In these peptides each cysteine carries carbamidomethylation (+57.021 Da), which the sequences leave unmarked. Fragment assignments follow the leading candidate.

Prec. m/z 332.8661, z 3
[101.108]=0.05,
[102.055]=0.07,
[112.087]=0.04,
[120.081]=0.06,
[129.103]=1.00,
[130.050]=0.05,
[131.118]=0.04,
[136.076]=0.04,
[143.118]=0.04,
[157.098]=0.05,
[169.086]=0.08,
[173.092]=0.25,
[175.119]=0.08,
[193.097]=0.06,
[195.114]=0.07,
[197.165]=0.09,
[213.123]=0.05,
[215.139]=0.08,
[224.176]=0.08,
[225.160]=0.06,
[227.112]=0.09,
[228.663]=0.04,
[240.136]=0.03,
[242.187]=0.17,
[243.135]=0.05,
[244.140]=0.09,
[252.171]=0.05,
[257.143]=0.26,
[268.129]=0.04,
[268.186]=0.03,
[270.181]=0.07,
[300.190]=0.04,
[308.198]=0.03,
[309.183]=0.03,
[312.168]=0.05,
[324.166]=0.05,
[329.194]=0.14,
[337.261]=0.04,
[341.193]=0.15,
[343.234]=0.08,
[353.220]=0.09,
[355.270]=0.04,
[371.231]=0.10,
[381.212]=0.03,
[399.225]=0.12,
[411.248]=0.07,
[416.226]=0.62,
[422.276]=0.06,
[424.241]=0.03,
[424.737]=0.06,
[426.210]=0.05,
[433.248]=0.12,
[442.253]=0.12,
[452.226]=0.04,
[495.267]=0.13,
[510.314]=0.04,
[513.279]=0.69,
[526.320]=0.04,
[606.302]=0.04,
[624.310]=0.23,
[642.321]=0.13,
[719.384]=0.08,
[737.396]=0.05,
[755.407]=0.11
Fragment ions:
- 101.108: imm(K)
- 102.055: imm(E)
- 112.087: imm(R-NH3)
- 173.092: y2
- 215.139: int(LE-CO)
- 224.176: b2-H2O
- 225.160: b2-NH3
- 242.187: b2
- 243.135: int(LE)
- 244.140: int(SR)
- 257.143: y5 2+
- 312.168: y3-NH3
- 329.194: y3
- 337.261: b3-H2O
- 341.193: int(PSR)
- 353.220: int(KLE-H2O)
- 355.270: b3
- 371.231: int(KLE)
- 416.226: y4
- 433.248: y8-H2O 2+
- 442.253: y8 2+
- 495.267: y5-H2O
- 513.279: y5
- 624.310: y6-H2O
- 642.321: y6
- 737.396: y7-H2O
- 755.407: y7
ID: IKLEPSRPG (secure)
Chemical formula: C44H77N13O13 | Calculated mass: 995.5764 Da | Explained intensity: 58% | Bond coverage: 7 of 8 | Protein match: RRM domain-containing protein (AXG93_4324s1470, A0A176W012) | Protein positions: 426-434 | Taxon: Marchantia polymorpha | Neutral mass: 995.576 Da | Peptide ends: one end was not made by the enzyme | Order taken from the database: P8-G9

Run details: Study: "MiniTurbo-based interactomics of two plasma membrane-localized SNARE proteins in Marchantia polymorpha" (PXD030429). Sample organism: Marchantia polymorpha. Proteolytic enzyme: trypsin. Run on Q Exactive, fragmented with HCD.